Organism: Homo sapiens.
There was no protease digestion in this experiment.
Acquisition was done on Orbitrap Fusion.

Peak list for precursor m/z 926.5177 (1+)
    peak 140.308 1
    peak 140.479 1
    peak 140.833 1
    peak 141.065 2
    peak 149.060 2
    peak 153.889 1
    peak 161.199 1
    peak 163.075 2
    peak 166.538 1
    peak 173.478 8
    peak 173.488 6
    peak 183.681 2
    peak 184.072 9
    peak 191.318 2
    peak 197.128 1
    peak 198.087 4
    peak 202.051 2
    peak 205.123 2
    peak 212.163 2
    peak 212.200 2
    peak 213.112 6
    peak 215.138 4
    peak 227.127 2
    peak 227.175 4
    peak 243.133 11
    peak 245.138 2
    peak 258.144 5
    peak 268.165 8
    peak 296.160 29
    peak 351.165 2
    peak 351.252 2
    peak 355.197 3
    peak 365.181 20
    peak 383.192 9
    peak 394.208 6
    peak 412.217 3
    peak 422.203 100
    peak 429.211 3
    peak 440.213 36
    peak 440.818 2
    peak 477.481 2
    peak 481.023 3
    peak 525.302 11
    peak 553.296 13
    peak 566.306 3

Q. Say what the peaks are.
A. 296.160 b3 +[Gln->pyro-Glu]-QLA, 383.192 b4 +S, 440.213 b5 +G, 553.296 b6 +L, 243.133 y2-H2O, 365.181 b4-H2O, 422.203 b5-H2O, 197.128 a2, 268.165 a3, 355.197 a4, 412.217 a5, 525.302 a6, 227.175 int LL, 258.144 int SGL

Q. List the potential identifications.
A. [Gln->pyro-Glu]-QLASGLLEL
ID confidence: confident
Other possibilities: nothing close

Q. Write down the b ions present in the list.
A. b3, b4, b5 and b6.

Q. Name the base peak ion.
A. That's b5-H2O at m/z 422.203, in other words the first 5 residues (QLASG), charge 1+ after loss of water.